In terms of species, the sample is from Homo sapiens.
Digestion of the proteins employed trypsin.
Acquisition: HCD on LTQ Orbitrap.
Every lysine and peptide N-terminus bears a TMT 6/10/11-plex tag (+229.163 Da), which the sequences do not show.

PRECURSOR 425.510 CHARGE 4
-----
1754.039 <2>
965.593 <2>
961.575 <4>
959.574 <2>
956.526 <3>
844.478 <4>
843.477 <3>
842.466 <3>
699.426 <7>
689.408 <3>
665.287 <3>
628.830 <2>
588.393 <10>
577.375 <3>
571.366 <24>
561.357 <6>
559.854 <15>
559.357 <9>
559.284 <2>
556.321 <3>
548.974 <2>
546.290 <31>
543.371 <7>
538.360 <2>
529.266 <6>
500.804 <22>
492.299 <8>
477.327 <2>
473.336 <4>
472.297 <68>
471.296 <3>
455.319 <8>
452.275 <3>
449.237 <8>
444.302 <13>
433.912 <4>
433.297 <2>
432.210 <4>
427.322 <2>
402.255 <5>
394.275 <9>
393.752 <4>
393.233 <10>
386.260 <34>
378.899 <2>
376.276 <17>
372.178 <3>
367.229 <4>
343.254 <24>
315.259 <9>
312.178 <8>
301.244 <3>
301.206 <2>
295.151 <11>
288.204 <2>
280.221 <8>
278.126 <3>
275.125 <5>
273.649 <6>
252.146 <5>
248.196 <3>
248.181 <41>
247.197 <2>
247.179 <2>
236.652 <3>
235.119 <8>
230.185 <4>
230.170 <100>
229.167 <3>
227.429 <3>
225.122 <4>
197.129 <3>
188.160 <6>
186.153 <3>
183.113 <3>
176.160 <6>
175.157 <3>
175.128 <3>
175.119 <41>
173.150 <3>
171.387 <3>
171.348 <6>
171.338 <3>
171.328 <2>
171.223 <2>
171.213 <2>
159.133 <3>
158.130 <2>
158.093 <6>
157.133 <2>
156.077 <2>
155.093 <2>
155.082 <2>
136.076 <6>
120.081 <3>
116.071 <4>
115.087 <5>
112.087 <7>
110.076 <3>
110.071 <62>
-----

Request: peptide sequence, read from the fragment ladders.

The neutral mass is 1698.011 Da for the 4+ precursor at m/z 425.510.

Beginning at water plus a proton (19.018), read the y ions from the C-terminus:
y1 175.119: +156.101 = R
y2 312.178: +137.059 = H
y3 449.237: +137.059 = H
y4 546.290: +97.053 = P
Taking the last y ion from MH+ leaves 1152.73 = a gap (residues unknown)

b series, N-terminal residue first, counted from a proton (1.007):
b1 343.254: +342.247 = L/I with the terminal +229.16
b2 472.297: +129.043 = E
b3 571.366: +99.069 = V
b4 699.426: +128.060 = Q

The complement of y 546.290 lies 454.31 from b 699.426: a gap that fits K(+229.16) + P (order open)

So far the sequence reads LEVQ(454.31 Da)PHHR, with masses in place of the unread parts. L stands for leucine or isoleucine, which have the same mass.

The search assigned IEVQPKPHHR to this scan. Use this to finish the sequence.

PK(tmt) weighs 454.311, for the gap of 454.31.
Its calculated mass is 1698.010 Da, and the precursor gives 1698.011.

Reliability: almost certain, 99%
Fragment annotation: 110.071 (immonium H), 112.087 (immonium R-NH3), 158.093 (y1-NH3), 175.119 (y1), 225.122 (y3++), 230.170 (cleaved tag), 235.119 (PH internal), 273.649 (y4++), 275.125 (HH internal), 295.151 (y2-NH3), 312.178 (y2), 315.259 (a1), 343.254 (b1), 372.178 (PHH internal), 427.322 (PK-CO internal), 432.210 (y3-NH3), 444.302 (a2), 449.237 (y3), 452.275 (y5++), 455.319 (PK internal), 472.297 (b2), 500.804 (y6++), 529.266 (y4-NH3), 543.371 (a3), 546.290 (y4), 556.321 (y7-NH3++), 571.366 (b3), 577.375 (b6++), 699.426 (b4)